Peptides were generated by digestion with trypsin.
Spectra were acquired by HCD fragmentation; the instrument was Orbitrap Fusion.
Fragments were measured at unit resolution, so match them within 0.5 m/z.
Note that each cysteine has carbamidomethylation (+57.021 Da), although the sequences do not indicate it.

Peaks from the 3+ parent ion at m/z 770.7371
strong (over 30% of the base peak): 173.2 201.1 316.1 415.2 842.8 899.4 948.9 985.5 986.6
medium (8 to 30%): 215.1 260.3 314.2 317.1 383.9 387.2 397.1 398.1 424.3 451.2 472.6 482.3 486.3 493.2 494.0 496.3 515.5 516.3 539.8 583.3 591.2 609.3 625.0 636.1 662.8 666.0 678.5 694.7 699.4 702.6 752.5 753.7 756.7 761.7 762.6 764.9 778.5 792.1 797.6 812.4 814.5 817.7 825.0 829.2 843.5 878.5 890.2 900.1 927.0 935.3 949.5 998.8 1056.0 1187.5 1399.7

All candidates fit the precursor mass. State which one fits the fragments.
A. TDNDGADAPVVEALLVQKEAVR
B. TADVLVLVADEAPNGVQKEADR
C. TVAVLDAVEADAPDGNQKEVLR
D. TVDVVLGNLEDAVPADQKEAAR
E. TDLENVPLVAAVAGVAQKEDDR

Pick D, TVDVVLGNLEDAVPADQKEAAR. b and y ions matched to peaks: 4 for A, 2 for B, 5 for C, 14 for D and 2 for E.

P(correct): 99%
Peak labels: {"y9": 985.5, "y16 2+": 842.8, "y9 iso1": 986.6, "b3": 316.1, "y18 2+": 948.9, "a2": 173.2, "b4": 415.2, "b2": 201.1, "y17 2+": 899.4, "y20 2+": 1056.0, "prec-H2O 3+": 764.9, "y19 3+": 666.0, "b6-H2O": 609.3, "y9 2+": 493.2, "a5": 486.3, "y14 2+": 756.7, "y13": 1399.7, "a4": 387.2, "b5-H2O": 496.3, "y12 2+": 636.1}